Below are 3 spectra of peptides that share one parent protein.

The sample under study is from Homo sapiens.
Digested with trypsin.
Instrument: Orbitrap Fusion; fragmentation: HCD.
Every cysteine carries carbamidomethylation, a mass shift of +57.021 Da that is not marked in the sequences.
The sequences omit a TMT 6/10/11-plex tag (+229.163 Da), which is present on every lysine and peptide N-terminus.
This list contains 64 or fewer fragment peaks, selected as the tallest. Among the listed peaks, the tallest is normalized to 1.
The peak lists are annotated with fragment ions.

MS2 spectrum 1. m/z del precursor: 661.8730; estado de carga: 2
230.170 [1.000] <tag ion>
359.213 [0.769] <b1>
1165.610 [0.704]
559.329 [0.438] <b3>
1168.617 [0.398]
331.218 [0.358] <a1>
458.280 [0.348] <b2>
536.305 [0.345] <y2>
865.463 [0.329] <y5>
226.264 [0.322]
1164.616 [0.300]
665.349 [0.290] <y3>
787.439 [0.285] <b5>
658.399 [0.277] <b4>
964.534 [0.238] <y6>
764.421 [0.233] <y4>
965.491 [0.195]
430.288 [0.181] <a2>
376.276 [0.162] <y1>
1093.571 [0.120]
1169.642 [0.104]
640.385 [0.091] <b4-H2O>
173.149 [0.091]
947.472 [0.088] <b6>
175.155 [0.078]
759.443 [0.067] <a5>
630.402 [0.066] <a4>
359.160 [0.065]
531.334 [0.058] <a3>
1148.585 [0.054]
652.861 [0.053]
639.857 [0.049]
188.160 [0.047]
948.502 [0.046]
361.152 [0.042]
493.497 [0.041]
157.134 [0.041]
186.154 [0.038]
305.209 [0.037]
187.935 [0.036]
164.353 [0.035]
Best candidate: EVTVECK [0.99]

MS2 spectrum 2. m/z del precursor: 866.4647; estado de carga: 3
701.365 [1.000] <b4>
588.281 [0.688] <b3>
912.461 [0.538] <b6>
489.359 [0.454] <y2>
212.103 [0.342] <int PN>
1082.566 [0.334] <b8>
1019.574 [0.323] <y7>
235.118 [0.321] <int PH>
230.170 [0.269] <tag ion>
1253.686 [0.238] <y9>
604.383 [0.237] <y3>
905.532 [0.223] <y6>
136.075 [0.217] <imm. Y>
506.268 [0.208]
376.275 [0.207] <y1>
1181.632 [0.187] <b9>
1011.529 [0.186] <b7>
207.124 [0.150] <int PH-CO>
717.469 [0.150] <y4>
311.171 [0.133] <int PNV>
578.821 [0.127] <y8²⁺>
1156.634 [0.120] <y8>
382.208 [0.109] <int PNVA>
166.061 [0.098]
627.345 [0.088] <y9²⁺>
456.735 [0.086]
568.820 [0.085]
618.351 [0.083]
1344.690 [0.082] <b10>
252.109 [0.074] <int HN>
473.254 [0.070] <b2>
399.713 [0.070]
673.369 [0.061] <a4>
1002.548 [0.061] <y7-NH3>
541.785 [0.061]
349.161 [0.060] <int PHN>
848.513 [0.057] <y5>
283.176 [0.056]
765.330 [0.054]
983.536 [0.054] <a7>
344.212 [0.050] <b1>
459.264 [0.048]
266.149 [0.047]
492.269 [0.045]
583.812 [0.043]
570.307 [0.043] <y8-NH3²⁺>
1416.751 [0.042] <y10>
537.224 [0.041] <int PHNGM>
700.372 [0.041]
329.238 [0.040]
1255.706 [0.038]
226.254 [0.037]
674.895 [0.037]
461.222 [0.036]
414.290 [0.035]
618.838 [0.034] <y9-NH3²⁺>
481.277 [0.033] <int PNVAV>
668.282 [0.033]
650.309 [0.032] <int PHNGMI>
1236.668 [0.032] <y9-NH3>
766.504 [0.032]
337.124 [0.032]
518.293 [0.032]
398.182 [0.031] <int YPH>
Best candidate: NEDIPNVAVYPHNGMIDLK [0.99]

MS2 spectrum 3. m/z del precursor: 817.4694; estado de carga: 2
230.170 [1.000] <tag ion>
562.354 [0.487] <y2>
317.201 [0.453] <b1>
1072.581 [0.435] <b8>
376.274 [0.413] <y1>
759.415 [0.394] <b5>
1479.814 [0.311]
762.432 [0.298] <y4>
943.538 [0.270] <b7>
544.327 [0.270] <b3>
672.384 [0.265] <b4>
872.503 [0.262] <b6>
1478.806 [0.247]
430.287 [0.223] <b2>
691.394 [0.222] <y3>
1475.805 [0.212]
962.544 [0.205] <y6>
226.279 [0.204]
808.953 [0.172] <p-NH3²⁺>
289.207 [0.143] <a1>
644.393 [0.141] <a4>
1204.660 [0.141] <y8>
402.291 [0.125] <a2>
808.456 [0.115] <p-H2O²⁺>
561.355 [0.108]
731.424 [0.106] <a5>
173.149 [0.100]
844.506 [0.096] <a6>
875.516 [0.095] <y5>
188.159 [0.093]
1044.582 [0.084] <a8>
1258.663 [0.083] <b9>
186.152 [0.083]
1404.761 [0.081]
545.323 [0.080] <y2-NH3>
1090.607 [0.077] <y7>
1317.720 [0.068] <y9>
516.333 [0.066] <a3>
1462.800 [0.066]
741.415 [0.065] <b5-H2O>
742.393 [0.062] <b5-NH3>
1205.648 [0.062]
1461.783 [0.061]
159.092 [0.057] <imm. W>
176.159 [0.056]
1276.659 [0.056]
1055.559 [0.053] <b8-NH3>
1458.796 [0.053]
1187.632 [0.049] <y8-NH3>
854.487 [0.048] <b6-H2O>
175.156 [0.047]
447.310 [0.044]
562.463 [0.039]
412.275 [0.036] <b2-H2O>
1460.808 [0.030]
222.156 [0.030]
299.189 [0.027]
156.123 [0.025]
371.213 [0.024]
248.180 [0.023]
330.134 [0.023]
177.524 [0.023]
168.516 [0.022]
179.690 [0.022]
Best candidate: SLNQSLAEWK [0.99]

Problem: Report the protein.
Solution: Sodium/potassium-transporting ATPase subunit beta-3 (ATP1B3, P54709).

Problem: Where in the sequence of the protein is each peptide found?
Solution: SLNQSLAEWK (8-17), NEDIPNVAVYPHNGMIDLK (195-213), EVTVECK (245-251).

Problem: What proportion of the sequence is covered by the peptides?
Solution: 36 of 279 residues covered (13%).